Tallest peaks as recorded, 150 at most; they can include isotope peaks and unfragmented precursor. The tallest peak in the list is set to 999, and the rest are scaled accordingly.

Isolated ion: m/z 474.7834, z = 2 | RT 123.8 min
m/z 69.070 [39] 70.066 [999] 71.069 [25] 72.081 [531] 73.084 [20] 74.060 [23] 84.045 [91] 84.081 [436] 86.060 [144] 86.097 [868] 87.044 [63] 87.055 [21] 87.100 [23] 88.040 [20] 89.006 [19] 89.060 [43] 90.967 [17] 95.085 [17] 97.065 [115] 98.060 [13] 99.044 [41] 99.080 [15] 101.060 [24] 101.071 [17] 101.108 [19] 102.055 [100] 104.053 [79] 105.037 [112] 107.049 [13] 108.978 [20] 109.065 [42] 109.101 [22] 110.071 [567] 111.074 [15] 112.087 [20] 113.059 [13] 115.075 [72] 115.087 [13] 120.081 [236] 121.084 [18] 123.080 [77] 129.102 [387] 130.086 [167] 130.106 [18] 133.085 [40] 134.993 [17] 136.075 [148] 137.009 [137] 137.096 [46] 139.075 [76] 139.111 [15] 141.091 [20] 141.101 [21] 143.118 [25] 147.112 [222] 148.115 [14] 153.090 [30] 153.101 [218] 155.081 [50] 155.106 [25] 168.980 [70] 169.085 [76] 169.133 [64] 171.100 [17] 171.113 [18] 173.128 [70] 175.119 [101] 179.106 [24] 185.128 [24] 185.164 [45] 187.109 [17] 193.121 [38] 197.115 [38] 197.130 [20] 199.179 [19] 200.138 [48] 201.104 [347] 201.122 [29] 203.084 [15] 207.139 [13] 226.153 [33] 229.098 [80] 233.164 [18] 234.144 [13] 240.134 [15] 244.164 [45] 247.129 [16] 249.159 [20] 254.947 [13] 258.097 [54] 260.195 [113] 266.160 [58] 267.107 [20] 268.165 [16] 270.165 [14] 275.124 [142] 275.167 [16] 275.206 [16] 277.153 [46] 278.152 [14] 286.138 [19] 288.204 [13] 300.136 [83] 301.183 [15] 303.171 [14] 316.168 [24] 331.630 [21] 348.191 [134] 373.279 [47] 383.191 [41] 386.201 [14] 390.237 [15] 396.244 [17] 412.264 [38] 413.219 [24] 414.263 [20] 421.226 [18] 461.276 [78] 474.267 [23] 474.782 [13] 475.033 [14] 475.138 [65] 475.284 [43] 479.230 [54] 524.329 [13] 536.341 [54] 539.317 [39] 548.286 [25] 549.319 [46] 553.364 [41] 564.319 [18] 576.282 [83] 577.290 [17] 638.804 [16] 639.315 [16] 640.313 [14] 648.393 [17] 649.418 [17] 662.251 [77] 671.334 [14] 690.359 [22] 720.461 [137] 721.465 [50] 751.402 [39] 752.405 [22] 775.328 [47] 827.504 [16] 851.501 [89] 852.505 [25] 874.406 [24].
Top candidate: PMALYILK
Certainty: 0.90
Alternatives: nothing close
PTMs: none
Precursor error: +0.9 ppm
Share of listed intensity explained: 47%
Backbone bonds with an ion: 7 of 7
Neutral mass: 947.552 Da
Order not fixed by the main ion series: none
Peaks accounted for:
- 70.066: imm P
- 71.069: imm P M+1
- 84.081: imm K-NH3
- 86.097: imm L/I
- 87.100: imm L/I M+1
- 101.108: imm K
- 104.053: imm M
- 129.102: y1-H2O
- 130.086: y1-NH3
- 130.106: y1-H2O M+1
- 136.075: imm Y
- 147.112: y1
- 148.115: y1 M+1
- 201.104: a2
- 229.098: b2
- 260.195: y2
- 300.136: b3
- 316.168: int. MAL
- 348.191: int. ALY
- 373.279: y3
- 390.237: int. LYI
- 413.219: b4
- 461.276: int. ALYI
- 474.782: parent^2
- 479.230: int. MALY
- 536.341: y4
- 548.286: a5
- 576.282: b5
- 577.290: b5 M+1
- 649.418: y5
- 720.461: y6
- 721.465: y6 M+1
- 851.501: y7
- 852.505: y7 M+1

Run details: The study covers Macaca mulatta and Rattus norvegicus. Conditions of this sample: material: dorsolateral prefrontal cortex; time: 25.3 years of age; age group: aged; extract: heat-stable fraction, total lysate (unenriched). Protein digestion was performed with trypsin. Instrument of acquisition: Q Exactive.